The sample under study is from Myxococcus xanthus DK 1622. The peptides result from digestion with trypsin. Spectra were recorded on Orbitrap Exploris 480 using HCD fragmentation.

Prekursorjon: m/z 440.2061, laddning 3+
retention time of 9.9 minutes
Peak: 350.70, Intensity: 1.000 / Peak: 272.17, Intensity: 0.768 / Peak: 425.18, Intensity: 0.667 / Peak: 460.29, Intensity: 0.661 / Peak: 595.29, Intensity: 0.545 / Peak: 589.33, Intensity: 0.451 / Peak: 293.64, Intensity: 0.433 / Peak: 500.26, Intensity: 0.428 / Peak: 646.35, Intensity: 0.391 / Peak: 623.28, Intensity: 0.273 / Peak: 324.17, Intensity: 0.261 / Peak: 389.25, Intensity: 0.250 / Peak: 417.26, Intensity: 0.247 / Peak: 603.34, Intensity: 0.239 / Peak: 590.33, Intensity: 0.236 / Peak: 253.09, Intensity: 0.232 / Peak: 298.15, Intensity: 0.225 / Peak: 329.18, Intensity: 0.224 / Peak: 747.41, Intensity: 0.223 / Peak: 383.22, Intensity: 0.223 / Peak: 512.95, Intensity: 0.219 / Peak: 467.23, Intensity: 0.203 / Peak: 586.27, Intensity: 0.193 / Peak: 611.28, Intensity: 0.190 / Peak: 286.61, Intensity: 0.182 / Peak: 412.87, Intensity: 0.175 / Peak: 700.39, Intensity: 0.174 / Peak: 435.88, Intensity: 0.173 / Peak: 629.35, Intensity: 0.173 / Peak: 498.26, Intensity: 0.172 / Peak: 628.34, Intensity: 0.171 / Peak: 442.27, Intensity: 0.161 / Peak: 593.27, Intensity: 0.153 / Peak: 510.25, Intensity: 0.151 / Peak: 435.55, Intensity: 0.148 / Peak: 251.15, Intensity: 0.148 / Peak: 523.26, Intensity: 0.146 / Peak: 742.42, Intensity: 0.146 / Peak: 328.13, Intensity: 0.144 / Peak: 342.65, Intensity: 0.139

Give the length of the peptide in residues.
A total of 12 residues.

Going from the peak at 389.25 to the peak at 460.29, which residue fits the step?
Delta = 71.04; match: alanine (A) (residue mass 71.04).

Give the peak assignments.
389.25 = y3 +TLR | 460.29 = y4 +A | 589.33 = y5 +E | 646.35 = y6 +G | 747.41 = y7 +T | 253.09 = b2 +HD | 425.18 = b4 +TA | 286.61 = b5^2+ +M(+15.99) | 628.34 = y6-H2O | 328.13 = b6-H2O^2+

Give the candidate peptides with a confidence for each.
HDTAM(+15.99)TGEATLR
Confidence: 99%

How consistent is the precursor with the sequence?
The mass error is -1.4 ppm, as the calculated m/z is 440.2067.

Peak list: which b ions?
b2, b4 and b5.

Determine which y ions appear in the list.
y3, y4, y5, y6 and y7.

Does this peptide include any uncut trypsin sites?
None were missed.